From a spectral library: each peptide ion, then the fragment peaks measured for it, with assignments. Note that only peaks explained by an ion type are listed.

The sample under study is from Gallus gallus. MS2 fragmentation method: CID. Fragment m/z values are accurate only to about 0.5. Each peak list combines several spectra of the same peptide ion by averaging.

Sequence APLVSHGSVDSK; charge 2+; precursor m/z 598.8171
234.20 397 y2
264.30 98 b3-H2O
349.10 52 y3
450.30 52 b5-H2O
458.50 100 y9^2+
514.90 215 y10^2+
563.50 361 y11^2+
574.30 62 y6-H2O
589.90 825 precursor-H2O^2+
592.40 59 y6
729.40 141 y7
730.50 67 y7 isotope
798.50 49 y8-H2O
816.50 674 y8
817.40 150 y8 isotope
848.50 104 b9
915.50 346 y9
916.40 103 y9 isotope
945.60 34 b10-H2O
963.40 999 b10
964.40 436 b10 isotope
1028.60 53 y10
1029.60 44 y10 isotope
1050.60 100 b11
Chance of being right: 0.99

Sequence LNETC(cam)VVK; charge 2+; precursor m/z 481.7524
147.10 59 y1
211.10 84 b2-NH3
228.10 215 b2
246.20 58 y2
340.20 35 b3-NH3
345.30 30 y3
357.20 110 b3
358.30 26 b3 isotope
425.40 60 y7^2+
441.10 46 b4-NH3
458.20 26 b4
473.10 999 precursor-H2O^2+
505.30 126 y4
506.40 25 y4 isotope
606.30 328 y5
607.40 63 y5 isotope
700.20 44 b6-NH3
701.20 12 b6-NH3 isotope
735.40 954 y6
736.40 230 y6 isotope
798.40 40 b7-H2O
799.30 204 b7-NH3
800.30 62 b7-NH3 isotope
816.30 92 b7
817.40 29 b7 isotope
832.40 36 y7-NH3
833.40 10 y7-NH3 isotope
849.40 180 y7
850.40 53 y7 isotope
Chance of being right: 0.99

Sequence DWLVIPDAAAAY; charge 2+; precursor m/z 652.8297
302.10 20 b2
415.10 58 b3
514.20 302 b4
515.20 30 b4 isotope
627.20 999 b5
628.20 78 b5 isotope
678.30 989 y7
679.40 99 y7 isotope
791.40 392 y8
792.30 48 y8 isotope
890.20 50 y9
891.30 12 y9 isotope
910.20 24 b8
981.20 49 b9
1052.20 76 b10
1123.40 175 b11
1124.40 33 b11 isotope
Chance of being right: 0.99

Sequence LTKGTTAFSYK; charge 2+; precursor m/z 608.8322
310.20 20 y2
325.20 23 b3-H2O
397.20 51 y3
398.30 11 y3 isotope
493.10 200 y9-H2O^2+ or y9-NH3^2+
502.00 999 y9^2+
544.30 59 y4
545.20 16 y4 isotope
552.50 270 y10^2+
600.00 827 precursor-H2O^2+
673.30 23 b7
716.30 78 y6
717.40 29 y6 isotope
817.30 88 y7
818.40 35 y7 isotope
820.40 31 b8
821.40 14 b8 isotope
856.30 54 y8-H2O
874.30 659 y8
875.40 310 y8 isotope
907.40 24 b9
908.50 14 b9 isotope
1002.40 137 y9
1003.40 67 y9 isotope
1070.40 45 b10
1071.40 23 b10 isotope
Chance of being right: 0.99

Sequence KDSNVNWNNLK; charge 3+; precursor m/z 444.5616
272.60 232 b5^2+
329.70 398 b6^2+
337.70 231 y5^2+
394.90 874 y6^2+
422.90 290 b7^2+
428.30 522 b4-NH3
488.30 354 y4
489.30 55 y4 isotope
544.30 577 b5
545.30 111 b5 isotope
658.40 161 b6
659.40 36 b6 isotope
674.40 999 y5
675.40 209 y5 isotope
771.40 73 y6-NH3
788.40 391 y6
789.40 108 y6 isotope
Chance of being right: 0.99